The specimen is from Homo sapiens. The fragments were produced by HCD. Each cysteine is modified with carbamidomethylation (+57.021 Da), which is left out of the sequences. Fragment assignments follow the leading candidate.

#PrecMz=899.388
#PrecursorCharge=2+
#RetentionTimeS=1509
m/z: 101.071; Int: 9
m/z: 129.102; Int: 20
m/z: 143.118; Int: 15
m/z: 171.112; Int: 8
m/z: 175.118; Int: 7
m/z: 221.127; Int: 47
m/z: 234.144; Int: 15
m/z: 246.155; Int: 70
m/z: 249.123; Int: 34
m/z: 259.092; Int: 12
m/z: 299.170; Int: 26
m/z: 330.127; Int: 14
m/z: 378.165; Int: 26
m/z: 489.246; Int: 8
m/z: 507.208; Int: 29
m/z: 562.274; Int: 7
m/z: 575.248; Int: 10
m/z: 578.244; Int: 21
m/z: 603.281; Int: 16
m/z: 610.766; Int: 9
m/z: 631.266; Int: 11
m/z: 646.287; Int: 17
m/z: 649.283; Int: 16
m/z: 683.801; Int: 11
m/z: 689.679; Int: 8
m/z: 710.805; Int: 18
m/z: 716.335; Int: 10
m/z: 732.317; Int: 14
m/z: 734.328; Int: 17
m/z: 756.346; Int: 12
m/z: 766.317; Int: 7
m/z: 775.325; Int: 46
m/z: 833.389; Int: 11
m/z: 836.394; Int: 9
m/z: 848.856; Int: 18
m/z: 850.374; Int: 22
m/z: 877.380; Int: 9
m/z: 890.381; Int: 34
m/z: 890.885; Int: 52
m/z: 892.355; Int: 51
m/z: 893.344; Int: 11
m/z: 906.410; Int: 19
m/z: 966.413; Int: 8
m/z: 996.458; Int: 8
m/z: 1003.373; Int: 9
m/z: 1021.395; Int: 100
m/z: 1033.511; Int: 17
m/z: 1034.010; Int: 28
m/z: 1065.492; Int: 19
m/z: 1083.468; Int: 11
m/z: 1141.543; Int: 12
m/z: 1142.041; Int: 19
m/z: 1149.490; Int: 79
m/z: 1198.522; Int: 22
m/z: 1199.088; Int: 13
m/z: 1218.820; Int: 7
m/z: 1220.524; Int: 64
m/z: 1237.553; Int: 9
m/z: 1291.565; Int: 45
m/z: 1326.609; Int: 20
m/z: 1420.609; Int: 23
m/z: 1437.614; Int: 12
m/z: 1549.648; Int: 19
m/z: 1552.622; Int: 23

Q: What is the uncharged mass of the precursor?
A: Result 1796.761 Da; calc: (m/z − 1.00728) × 2.

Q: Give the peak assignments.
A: 175.118 [y1+ +R], 246.155 [y2+ +A], 489.246 [y4+ +QD], 603.281 [y5+ +N], 732.317 [y6+ +E], 892.355 [y7+ +C], 1021.395 [y8+ +E], 1149.490 [y9+ +K], 575.248 [y9++], 1220.524 [y10+ +A], 610.766 [y10++], 1291.565 [y11+ +A], 646.287 [y11++], 1420.609 [y12+ +E], 710.805 [y12++], 1549.648 [y13+ +E], 775.325 [y13++], 848.856 [y14++ +F], 249.123 [b2+ +TF], 378.165 [b3+ +E], 507.208 [b4+ +E], 578.244 [b5+ +A], 649.283 [b6+ +A], 906.410 [b8+ +KE], 1552.622 [b13+], 1003.373 [y8-H2O+], 766.317 [y13-H2O++], 631.266 [b6-H2O+], 221.127 [a2+], 890.381 [prec-H2O++], 259.092 [int EE], 330.127 [int EEA], 101.071 [imm Q], 890.885 [prec-H2O++ 13C]

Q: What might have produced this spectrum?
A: TFEEAAKECENQDAR, probability 99%

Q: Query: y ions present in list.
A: y1, y2, y4, y5, y6, y7, y8, y9, y10, y11, y12, y13 and y14.